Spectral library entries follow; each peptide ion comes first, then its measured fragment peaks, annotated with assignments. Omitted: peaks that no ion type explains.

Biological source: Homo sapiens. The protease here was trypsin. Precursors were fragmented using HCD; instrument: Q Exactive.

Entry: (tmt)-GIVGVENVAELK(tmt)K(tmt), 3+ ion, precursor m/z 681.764
102.055 <12> = imm(E)
230.169 <100> = cleaved tag
287.190 <24> = b1
372.280 <24> = a2
376.275 <56> = y1
400.274 <43> = b2
423.811 <19> = y3²⁺
488.333 <16> = y4²⁺
499.343 <30> = b3
523.850 <11> = y5²⁺
556.365 <37> = b4
630.407 <11> = y7²⁺
655.432 <30> = b5
676.093 <11> = parent-NH3³⁺
733.533 <20> = y2
772.973 <29> = y10²⁺
784.475 <30> = b6
822.507 <18> = y11²⁺
846.614 <15> = y3
898.517 <39> = b7
975.658 <16> = y4
997.582 <10> = b8
1046.695 <28> = y5
1197.661 <11> = b10
Probability correct: 99%

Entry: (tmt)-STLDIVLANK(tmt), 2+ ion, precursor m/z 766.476
230.169 <88> = cleaved tag
289.207 <6> = a1
317.201 <15> = b1
376.275 <32> = y1
390.254 <6> = a2
418.250 <20> = b2
490.318 <24> = y2
503.338 <8> = a3
531.332 <10> = b3
561.355 <29> = y3
646.360 <100> = b4
674.438 <32> = y4
757.471 <6> = parent-H2O²⁺
757.966 <6> = parent-NH3²⁺
759.443 <40> = b5
773.507 <22> = y5
830.516 <7> = a6
858.511 <42> = b6
886.590 <19> = y6
971.596 <25> = b7
1001.616 <11> = y7
1042.631 <10> = b8
Probability correct: 99%